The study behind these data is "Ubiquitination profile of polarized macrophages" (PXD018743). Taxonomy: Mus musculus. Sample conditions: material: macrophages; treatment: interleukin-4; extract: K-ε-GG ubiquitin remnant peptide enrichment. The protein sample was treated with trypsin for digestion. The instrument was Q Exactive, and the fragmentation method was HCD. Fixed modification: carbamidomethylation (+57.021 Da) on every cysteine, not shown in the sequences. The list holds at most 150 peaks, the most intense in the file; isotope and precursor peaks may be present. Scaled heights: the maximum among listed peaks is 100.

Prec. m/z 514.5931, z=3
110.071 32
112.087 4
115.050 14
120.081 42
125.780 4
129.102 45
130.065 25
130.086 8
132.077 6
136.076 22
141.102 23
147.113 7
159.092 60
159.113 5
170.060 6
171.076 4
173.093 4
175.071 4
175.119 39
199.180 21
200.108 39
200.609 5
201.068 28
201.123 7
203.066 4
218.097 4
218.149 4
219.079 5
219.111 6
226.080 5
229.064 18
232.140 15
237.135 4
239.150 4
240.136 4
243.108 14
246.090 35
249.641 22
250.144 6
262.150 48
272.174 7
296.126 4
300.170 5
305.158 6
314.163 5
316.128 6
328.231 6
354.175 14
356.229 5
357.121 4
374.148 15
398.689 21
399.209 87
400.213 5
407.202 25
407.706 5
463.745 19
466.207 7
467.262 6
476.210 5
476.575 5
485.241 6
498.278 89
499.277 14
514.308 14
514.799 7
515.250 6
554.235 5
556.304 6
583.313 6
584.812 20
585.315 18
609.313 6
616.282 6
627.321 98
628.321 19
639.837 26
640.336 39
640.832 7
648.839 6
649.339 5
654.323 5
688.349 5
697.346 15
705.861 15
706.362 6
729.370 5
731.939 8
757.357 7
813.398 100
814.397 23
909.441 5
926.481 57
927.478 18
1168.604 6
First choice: MNQK(+114.04)LWEVHSR - 99%
Modifications: a diglycine remnant of ubiquitin on K4 | Calculated monoisotopic mass: 1540.7569 Da | Backbone bonds with an ion: 10 of 10 | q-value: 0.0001 | From protein: F-box/WD repeat-containing protein 8 (Fbxw8, Q8BIA4) | Location: 504-514 | Precursor neutral mass: 1540.757 Da
Fragment annotation: 813.398: y(6); 627.321: y(5); 498.278: y(4); 399.209: y(3); 159.092: imm. W; 926.481: y(7); 262.150: y(2); 200.108: y(3)(2+); 175.119: y(1); 640.336: y(9)-H2O(2+) iso1; 246.090: b(2); 110.071: imm. H; 639.837: y(9)-H2O(2+); 407.202: y(6)(2+); 814.397: y(6) iso1; 249.641: y(4)(2+); 398.689: y(6)-NH3(2+); 584.812: y(8)(2+); 628.321: y(5) iso1; 463.745: y(7)(2+); 927.478: y(7) iso1; 585.315: y(8)(2+) iso1; 229.064: b(2)-NH3; 705.861: y(10)(2+); 697.346: y(10)-NH3(2+); 374.148: b(3); 243.108: int NQ; 499.277: y(4) iso1; 640.832: y(9)-H2O(2+) iso2; 272.174: int LW-CO; 706.362: y(10)(2+) iso1; 305.158: y(5)-H2O(2+); 328.231: int K(+114.04)L-CO; 648.839: y(9)(2+); 616.282: b(4); 316.128: int WE; 609.313: y(5)-H2O; 250.144: y(4)(2+) iso1; 314.163: y(5)(2+); 200.609: y(3)(2+) iso1; 356.229: int K(+114.04)L; 300.170: int LW; 400.213: y(3) iso1; 407.706: y(6)(2+) iso1; 729.370: b(5); 649.339: y(9)(2+) iso1; 357.121: b(3)-NH3; 237.135: int VH; 112.087: imm. R-NH3; 218.097: a(2)